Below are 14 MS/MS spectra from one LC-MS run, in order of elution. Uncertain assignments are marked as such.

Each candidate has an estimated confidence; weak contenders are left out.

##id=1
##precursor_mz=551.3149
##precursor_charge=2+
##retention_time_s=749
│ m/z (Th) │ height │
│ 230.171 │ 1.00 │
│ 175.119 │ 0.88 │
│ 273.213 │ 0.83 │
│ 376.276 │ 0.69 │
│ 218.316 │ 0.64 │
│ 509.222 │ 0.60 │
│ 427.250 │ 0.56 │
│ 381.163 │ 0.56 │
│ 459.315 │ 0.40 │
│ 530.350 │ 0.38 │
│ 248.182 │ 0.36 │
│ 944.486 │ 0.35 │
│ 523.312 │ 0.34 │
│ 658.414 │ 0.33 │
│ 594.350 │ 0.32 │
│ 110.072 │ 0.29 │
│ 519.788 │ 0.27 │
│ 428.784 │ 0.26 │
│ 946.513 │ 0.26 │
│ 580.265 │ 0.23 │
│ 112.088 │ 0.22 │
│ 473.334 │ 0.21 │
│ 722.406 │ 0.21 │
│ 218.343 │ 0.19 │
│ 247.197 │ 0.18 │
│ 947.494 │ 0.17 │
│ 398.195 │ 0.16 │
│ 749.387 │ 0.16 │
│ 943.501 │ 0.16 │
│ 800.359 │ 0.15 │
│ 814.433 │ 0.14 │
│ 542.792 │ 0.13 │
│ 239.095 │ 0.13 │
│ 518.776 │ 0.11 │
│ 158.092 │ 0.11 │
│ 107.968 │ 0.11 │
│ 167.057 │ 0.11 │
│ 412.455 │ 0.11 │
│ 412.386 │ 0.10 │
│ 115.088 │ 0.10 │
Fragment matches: none
Likeliest peptide: no confident match

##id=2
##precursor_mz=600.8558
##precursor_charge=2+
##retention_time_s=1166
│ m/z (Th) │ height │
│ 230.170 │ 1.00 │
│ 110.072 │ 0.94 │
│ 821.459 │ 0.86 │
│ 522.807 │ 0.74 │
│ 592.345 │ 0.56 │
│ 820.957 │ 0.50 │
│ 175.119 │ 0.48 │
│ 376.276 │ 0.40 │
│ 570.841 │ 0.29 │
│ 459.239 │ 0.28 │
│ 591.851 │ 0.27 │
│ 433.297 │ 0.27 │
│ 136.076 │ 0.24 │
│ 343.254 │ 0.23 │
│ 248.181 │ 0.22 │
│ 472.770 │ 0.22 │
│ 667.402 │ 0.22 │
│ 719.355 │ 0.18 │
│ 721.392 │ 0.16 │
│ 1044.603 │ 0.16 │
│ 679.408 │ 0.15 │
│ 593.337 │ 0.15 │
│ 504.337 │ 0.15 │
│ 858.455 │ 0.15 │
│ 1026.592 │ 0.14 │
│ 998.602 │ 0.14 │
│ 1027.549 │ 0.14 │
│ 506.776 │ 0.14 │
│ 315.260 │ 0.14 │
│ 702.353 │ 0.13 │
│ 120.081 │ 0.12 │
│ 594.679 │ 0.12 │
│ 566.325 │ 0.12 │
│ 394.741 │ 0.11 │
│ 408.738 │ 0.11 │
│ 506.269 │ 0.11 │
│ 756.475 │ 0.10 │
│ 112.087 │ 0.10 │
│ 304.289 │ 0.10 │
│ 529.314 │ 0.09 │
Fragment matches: none
Likeliest peptide: no peptide assigned

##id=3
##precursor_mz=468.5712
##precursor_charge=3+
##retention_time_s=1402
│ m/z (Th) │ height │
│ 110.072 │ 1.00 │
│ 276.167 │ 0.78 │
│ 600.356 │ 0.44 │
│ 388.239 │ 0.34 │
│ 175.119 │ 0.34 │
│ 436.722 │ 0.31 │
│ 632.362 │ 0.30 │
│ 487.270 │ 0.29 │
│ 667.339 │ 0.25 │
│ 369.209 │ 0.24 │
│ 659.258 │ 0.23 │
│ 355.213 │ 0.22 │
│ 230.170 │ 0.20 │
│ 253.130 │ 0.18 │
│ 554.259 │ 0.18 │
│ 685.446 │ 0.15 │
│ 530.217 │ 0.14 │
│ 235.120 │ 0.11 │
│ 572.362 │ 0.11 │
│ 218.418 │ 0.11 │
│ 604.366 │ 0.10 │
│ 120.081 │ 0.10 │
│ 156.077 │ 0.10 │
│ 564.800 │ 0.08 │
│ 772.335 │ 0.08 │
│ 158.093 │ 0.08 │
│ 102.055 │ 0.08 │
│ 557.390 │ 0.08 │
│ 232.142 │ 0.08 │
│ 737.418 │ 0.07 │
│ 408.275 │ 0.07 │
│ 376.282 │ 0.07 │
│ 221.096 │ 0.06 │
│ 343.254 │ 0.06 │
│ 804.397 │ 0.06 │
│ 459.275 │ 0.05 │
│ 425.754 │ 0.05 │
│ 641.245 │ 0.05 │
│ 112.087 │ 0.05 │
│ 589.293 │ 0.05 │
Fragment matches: none
Likeliest peptide: unassigned
Seems to contain ions of: (tmt)-EQLHLYDTR [z=3] - y(1) = 175.119; y(2) = 276.167; b(2) = 487.270; y(4) = 554.259; b(3) = 600.356; y(5) = 667.339; b(4) = 737.418; y(6) = 804.397

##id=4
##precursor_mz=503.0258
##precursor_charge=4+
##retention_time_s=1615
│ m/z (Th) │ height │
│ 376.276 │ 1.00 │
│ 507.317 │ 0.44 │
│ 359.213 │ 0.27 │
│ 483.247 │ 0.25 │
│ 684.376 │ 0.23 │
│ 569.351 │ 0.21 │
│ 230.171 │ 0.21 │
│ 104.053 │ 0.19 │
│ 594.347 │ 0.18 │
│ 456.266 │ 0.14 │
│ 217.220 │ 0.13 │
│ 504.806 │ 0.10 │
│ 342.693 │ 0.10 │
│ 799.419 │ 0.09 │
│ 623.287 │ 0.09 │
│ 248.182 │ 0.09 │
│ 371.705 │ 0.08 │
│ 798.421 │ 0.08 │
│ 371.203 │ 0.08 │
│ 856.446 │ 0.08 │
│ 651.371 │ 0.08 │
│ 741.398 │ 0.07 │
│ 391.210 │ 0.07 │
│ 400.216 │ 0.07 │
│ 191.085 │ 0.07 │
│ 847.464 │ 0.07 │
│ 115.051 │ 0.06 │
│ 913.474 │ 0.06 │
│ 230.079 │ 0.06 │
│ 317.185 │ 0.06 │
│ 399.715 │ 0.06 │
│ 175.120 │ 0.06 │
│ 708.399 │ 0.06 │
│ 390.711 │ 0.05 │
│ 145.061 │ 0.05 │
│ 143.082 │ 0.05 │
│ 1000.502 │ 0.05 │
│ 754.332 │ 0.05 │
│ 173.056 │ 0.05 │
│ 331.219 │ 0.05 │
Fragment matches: none
Likeliest peptide: unidentified

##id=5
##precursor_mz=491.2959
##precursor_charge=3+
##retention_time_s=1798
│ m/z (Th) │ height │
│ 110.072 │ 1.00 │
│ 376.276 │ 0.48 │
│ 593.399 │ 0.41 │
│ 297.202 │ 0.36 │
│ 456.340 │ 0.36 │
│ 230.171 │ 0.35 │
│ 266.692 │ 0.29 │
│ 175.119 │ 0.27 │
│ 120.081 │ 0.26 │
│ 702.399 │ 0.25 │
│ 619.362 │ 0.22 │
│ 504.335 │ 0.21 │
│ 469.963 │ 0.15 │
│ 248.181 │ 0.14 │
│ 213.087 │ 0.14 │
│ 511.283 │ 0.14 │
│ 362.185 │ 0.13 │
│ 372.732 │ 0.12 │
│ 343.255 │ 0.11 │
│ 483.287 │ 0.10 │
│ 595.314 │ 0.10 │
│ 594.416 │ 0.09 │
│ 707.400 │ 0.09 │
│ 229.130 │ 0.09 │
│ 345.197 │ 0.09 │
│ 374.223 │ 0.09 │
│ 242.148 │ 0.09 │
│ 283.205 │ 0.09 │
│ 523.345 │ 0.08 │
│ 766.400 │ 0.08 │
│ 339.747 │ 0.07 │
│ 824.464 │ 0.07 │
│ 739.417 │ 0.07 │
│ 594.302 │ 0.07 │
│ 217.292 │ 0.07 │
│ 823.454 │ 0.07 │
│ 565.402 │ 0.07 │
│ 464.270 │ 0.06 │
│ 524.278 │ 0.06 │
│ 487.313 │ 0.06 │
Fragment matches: none
Likeliest peptide: none found

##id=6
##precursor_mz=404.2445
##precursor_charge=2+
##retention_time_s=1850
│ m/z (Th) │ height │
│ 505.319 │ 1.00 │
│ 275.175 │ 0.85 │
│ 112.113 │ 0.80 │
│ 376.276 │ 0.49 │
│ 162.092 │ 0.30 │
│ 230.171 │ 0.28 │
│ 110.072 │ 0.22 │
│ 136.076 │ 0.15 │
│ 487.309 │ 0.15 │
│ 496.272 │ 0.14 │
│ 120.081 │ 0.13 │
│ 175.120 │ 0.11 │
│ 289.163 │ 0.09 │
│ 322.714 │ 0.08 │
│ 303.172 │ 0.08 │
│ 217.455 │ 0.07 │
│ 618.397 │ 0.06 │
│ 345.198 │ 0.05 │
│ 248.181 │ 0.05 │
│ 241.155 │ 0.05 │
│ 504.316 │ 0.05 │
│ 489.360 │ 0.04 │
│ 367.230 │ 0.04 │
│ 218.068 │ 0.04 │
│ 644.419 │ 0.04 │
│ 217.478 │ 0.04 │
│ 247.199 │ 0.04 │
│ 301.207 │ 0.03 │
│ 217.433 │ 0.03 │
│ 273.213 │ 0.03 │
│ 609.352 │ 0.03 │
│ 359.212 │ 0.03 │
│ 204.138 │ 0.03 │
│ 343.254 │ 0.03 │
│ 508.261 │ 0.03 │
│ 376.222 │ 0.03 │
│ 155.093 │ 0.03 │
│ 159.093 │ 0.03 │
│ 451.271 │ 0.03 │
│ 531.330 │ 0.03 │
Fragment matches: none
Likeliest peptide: unassigned

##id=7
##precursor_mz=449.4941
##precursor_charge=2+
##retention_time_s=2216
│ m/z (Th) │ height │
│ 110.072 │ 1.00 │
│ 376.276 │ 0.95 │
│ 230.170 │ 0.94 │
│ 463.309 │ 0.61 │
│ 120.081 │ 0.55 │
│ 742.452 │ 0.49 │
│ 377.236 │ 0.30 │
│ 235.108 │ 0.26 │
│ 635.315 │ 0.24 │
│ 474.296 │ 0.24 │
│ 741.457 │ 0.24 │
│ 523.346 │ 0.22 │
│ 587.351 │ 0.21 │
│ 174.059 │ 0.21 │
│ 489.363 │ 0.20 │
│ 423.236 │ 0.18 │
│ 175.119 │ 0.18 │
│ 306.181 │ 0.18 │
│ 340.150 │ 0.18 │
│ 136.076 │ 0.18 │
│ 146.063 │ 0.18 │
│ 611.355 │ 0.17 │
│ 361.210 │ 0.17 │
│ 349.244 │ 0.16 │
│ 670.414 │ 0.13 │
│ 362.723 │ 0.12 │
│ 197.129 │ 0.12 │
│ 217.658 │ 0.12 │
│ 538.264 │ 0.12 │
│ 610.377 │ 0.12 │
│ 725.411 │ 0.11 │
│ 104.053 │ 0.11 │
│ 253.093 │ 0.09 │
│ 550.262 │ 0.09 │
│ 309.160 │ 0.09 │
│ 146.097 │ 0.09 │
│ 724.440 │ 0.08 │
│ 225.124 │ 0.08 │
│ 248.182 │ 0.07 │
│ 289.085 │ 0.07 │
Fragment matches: none
Likeliest peptide: not identified

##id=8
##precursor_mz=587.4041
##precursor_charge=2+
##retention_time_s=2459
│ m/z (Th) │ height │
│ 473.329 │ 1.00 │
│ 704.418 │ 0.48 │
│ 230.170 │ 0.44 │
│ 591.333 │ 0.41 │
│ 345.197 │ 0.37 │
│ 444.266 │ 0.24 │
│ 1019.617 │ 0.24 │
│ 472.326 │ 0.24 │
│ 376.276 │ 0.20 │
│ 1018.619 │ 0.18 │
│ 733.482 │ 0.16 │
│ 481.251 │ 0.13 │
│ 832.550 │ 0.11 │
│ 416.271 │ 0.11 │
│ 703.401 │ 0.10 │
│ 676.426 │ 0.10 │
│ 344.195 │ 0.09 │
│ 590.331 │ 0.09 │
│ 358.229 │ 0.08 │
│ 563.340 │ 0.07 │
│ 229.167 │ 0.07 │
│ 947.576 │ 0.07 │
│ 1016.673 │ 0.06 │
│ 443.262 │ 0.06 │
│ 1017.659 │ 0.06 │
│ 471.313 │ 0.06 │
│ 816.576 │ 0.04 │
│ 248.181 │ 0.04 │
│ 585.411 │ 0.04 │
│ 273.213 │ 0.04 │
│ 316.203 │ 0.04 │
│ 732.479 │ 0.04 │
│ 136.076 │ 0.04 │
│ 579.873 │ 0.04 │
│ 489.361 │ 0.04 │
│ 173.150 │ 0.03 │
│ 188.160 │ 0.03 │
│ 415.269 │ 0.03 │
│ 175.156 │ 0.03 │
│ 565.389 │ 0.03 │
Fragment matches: none
Likeliest peptide: no peptide assigned

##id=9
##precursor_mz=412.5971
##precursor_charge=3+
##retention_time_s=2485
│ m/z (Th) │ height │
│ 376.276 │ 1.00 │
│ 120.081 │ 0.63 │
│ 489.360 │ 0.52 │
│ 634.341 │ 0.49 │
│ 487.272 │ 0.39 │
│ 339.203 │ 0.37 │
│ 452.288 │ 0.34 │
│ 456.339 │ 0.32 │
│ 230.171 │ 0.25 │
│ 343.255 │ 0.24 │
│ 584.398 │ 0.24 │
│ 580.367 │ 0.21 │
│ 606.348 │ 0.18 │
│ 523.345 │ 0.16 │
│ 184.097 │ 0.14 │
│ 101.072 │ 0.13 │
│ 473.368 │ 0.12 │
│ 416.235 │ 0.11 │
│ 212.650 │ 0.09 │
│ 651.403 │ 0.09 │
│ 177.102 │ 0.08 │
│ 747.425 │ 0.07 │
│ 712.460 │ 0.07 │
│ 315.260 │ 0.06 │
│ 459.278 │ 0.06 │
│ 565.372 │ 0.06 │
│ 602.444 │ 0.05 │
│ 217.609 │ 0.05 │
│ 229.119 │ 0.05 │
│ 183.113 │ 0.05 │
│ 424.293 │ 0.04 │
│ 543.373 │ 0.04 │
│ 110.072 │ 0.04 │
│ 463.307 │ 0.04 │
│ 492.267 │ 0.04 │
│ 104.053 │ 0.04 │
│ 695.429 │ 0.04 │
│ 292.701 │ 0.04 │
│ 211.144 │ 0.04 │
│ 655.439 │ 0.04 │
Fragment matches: y(1) +K(tmt) = 376.276; y(2) +L = 489.360; y(3) +I = 602.444; b(2) +(tmt)-GE = 416.235; b(3) +A = 487.272; b(4) +F = 634.341; b(5) +I = 747.425; a(3) = 459.278; a(4) = 606.348; immonium F = 120.081; whole tag = 230.171
Likeliest peptide: (tmt)-GEAFILK(tmt) (leaning)
Likely co-fragmented peptide: (tmt)-ILQAGFK(tmt) [z=3] - b(2) = 456.339; y(2) = 523.345; y(3) = 580.367; b(3) = 584.398; y(4) = 651.403; b(4) = 655.439; b(5) = 712.460

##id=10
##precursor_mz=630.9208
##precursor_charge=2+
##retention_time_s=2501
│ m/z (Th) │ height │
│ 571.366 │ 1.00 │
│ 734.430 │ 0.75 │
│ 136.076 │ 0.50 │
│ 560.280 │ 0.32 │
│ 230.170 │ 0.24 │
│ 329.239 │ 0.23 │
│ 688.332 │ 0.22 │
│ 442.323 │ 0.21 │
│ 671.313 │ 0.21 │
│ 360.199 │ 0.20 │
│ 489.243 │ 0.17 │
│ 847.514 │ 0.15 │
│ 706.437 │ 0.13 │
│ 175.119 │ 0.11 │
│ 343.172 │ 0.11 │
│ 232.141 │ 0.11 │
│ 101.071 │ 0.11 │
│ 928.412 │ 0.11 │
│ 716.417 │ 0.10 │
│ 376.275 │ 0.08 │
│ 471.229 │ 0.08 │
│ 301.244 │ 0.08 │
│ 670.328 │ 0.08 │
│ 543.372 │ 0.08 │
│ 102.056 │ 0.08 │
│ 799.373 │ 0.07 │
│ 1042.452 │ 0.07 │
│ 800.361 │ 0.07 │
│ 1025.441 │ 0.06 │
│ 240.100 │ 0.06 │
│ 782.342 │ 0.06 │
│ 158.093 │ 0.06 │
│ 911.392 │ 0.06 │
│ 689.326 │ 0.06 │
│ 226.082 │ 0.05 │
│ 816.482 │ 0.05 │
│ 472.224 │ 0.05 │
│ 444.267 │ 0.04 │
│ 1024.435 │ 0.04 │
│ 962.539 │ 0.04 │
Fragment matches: none
Likeliest peptide: unknown

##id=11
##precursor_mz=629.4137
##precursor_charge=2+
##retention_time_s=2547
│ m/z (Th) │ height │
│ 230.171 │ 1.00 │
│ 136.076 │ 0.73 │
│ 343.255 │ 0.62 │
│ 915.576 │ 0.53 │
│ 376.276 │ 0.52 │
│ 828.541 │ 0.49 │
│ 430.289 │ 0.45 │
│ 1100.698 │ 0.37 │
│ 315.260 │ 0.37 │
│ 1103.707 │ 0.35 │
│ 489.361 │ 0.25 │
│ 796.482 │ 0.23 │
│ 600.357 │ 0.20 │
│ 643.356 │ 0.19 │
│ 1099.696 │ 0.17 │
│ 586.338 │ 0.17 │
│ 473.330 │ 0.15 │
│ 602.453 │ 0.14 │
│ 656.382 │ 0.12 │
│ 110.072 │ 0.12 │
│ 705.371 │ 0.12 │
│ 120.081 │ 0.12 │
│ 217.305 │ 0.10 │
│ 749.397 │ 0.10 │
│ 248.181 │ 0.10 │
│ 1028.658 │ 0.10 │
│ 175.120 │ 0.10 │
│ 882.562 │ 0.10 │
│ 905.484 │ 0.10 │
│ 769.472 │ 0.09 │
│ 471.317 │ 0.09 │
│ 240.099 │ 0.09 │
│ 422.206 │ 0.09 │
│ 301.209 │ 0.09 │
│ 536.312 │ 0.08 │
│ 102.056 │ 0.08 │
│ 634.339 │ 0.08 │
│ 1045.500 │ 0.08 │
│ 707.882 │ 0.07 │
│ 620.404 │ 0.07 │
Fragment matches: y(1) +K(tmt) = 376.276; y(2) +L = 489.361; y(3) +L = 602.453; y(5) +PE = 828.541; y(6) +S = 915.576; b(1) +(tmt)-L = 343.255; b(2) +S = 430.289; b(4) +PE = 656.382; b(5) +L = 769.472; b(6) +L = 882.562; a(1) = 315.260; p-H2O++ = 620.404; immonium E = 102.056; whole tag = 230.171
Likeliest peptide: (tmt)-LSPELLK(tmt) (tentative); or (tmt)-ISPEILK(tmt) (doubtful)

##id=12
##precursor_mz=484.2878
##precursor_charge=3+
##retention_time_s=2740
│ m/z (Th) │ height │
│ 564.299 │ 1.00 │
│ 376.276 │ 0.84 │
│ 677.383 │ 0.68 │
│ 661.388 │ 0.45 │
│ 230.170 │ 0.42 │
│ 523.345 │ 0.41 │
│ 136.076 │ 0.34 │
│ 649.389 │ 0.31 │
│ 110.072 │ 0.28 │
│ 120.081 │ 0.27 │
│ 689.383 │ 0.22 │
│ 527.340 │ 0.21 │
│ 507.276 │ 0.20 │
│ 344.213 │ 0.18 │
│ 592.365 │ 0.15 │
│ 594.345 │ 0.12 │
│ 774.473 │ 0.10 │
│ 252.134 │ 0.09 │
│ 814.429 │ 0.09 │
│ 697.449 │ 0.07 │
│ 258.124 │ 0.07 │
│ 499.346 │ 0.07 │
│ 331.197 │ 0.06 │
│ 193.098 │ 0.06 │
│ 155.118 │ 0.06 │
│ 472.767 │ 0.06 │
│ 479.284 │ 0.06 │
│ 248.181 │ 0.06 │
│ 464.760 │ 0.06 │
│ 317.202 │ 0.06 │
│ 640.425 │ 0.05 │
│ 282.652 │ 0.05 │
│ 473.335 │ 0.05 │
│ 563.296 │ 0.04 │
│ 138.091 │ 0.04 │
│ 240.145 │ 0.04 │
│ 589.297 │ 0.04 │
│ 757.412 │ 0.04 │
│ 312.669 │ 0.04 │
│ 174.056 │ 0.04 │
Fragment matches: y(1) +K(tmt) = 376.276; y(2) +P = 473.335; b(1) +(tmt)-S = 317.202; b(4) +RST = 661.388; b(4)++ = 331.197; whole tag = 230.170
Likeliest peptide: (tmt)-SRSTAVM(ox)PK(tmt) (tentative)

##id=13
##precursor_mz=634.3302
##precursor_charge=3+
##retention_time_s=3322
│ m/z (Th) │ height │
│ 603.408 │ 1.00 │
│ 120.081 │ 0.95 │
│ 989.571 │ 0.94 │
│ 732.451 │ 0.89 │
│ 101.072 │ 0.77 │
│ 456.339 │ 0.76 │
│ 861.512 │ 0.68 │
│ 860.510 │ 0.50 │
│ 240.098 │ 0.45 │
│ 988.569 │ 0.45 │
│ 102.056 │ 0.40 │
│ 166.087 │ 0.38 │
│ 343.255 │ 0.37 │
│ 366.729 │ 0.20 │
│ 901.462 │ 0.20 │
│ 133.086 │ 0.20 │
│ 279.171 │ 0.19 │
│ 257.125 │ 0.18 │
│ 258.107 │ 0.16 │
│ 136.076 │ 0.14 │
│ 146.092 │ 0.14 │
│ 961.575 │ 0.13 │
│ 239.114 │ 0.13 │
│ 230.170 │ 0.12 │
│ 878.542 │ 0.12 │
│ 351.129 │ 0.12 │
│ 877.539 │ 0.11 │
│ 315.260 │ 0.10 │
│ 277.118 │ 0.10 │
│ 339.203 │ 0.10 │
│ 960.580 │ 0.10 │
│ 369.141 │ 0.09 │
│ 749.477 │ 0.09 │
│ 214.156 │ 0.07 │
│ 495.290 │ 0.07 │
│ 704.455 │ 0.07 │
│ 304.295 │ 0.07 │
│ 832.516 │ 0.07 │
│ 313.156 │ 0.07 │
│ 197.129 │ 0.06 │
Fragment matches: none
Likeliest peptide: no reliable match

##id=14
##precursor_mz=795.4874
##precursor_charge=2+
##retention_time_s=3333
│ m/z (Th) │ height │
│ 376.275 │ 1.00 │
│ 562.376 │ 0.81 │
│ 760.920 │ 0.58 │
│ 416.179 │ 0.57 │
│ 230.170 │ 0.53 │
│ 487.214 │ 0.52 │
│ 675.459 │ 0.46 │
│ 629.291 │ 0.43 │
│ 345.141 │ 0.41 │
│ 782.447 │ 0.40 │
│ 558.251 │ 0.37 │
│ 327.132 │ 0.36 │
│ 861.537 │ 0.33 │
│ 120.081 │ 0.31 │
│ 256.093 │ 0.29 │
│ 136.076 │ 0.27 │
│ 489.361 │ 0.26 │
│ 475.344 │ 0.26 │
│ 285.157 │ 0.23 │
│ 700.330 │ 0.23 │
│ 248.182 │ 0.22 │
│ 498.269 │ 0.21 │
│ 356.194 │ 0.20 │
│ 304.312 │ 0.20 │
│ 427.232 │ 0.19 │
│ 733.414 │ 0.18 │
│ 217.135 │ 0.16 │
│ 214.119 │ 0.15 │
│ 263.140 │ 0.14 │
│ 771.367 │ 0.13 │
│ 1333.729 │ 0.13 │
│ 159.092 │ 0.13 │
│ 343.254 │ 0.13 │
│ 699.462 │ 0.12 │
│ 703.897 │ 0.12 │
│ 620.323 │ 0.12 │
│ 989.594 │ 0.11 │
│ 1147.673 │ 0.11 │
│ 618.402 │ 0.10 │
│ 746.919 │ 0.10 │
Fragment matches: none
Likeliest peptide: no confident match

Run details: Sample origin: Rattus norvegicus. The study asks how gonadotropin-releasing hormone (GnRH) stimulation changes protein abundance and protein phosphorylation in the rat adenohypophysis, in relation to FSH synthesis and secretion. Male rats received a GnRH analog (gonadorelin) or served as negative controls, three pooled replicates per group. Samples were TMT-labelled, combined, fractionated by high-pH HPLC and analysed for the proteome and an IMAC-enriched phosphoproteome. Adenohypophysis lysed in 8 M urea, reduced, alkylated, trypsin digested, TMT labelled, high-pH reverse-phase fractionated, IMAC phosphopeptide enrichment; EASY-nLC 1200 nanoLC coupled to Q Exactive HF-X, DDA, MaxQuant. The sample: material: adenohypophysis; multiplexed conditions: negative control and GnRH (gonadorelin) treated. The protease used was trypsin. Fragmentation mode: HCD.